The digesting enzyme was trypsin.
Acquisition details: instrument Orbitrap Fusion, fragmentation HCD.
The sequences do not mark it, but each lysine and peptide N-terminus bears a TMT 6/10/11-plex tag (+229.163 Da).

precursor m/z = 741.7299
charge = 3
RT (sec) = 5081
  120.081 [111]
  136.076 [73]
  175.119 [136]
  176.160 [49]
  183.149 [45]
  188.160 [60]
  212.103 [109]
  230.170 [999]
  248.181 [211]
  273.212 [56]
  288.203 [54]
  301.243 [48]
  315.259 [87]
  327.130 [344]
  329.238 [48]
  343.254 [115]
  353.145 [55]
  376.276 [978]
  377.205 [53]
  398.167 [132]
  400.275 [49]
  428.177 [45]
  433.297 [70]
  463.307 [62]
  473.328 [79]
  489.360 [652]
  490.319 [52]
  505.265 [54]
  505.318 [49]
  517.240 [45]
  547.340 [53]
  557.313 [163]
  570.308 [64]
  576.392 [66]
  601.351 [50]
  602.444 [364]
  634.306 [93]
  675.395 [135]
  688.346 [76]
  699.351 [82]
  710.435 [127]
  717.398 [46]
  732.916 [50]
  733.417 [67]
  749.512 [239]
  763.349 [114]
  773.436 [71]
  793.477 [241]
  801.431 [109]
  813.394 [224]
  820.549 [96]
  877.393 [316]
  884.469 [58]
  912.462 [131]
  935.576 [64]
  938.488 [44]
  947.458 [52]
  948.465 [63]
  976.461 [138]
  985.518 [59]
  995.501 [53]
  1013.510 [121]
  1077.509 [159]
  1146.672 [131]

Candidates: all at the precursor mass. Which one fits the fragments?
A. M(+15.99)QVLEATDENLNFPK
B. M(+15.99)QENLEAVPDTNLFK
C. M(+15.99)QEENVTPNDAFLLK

C, peptide M(+15.99)QEENVTPNDAFLLK. Count the b and y ions that match: 4 for A, 4 for B and 14 for C.

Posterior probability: 0.99
Interpreted peaks:
Imm-F: 120.081
internal-PN: 212.103
cleaved tag: 230.170
internal-PND: 327.130
y1: 376.276
b1: 377.205
internal-PNDA: 398.167
internal-TPND: 428.177
y2: 489.360
b2: 505.265
b3-CH4SO: 570.308
y3: 602.444
b3: 634.306
b4-CH4SO: 699.351
y4: 749.512
b4: 763.349
b5-CH4SO: 813.394
y5: 820.549
b5: 877.393
b6-CH4SO: 912.462
y6: 935.576
a6: 948.465
b6: 976.461
b7-CH4SO: 1013.510
b7: 1077.509
y8: 1146.672